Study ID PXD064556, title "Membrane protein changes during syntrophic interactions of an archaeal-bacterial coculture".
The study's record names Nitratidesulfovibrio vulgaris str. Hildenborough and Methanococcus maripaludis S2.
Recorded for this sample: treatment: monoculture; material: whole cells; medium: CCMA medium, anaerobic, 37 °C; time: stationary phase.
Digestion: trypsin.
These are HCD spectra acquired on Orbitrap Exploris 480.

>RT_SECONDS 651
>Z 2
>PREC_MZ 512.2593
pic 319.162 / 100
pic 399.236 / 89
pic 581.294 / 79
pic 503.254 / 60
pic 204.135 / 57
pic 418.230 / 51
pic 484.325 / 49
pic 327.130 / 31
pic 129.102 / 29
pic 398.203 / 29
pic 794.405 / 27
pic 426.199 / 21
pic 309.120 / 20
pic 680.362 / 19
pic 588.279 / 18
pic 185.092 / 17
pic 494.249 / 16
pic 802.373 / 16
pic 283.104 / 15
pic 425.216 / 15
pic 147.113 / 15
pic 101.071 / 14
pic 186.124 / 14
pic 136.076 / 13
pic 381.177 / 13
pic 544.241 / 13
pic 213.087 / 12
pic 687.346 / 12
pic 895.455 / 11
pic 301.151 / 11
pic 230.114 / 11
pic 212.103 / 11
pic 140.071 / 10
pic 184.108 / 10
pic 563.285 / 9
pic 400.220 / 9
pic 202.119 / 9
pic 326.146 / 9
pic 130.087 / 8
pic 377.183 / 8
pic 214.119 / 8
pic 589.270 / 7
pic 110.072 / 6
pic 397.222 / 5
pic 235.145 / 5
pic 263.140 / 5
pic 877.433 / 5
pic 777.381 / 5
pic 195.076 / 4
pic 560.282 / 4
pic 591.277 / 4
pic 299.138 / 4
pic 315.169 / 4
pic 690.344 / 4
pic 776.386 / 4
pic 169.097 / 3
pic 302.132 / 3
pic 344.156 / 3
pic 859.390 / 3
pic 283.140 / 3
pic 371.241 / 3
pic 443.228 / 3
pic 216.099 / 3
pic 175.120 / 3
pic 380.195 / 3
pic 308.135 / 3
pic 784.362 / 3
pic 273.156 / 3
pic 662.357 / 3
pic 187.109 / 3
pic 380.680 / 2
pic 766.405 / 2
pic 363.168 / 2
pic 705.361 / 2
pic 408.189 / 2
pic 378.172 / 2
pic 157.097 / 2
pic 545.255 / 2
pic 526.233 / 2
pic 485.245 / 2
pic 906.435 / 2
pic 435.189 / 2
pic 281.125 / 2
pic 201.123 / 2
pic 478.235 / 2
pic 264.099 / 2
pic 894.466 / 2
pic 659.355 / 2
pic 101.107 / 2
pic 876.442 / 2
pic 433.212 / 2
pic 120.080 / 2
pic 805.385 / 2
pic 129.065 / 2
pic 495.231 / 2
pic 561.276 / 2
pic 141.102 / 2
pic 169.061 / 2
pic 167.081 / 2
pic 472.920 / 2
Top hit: QTNVYVN(deam)GK
Probability correct: 99%
Other possibilities: none found
Formula: C44H70N12O16
Mass error: +0.8 ppm
Explained intensity: 64%
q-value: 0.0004
Protein match: DNA-directed RNA polymerase subunit beta (rpoB1, Q6LXI9)
Organism: Methanococcus maripaludis
Precursor neutral mass: 1022.504 Da
Assignments: [(101.071, "a1"), (101.107, "Imm-K"), (129.102, "y1-H2O"), (130.087, "y1-NH3"), (136.076, "Imm-Y"), (147.113, "y1"), (186.124, "y2-H2O"), (187.109, "y2-NH3"), (202.119, "a2"), (204.135, "y2"), (212.103, "b2-H2O"), (213.087, "b2-NH3"), (214.119, "int. NV"), (216.099, "int. TN"), (230.114, "b2"), (235.145, "int. VY-CO"), (263.140, "int. VY"), (301.151, "y3-H2O"), (302.132, "y3-NH3"), (315.169, "int. TNV"), (319.162, "y3"), (326.146, "b3-H2O"), (327.130, "b3-NH3"), (344.156, "b3"), (377.183, "int. NVY"), (400.220, "y4-H2O"), (418.230, "y4"), (425.216, "b4-H2O"), (426.199, "b4-NH3"), (435.189, "int. YVN(deam)G"), (443.228, "b4"), (503.254, "precursor-H2O(2+)"), (581.294, "y5"), (588.279, "b5-H2O"), (680.362, "y6"), (687.346, "b6-H2O"), (705.361, "b6"), (777.381, "y7-NH3"), (794.405, "y7"), (802.373, "b7-H2O"), (859.390, "b8-H2O"), (895.455, "y8")]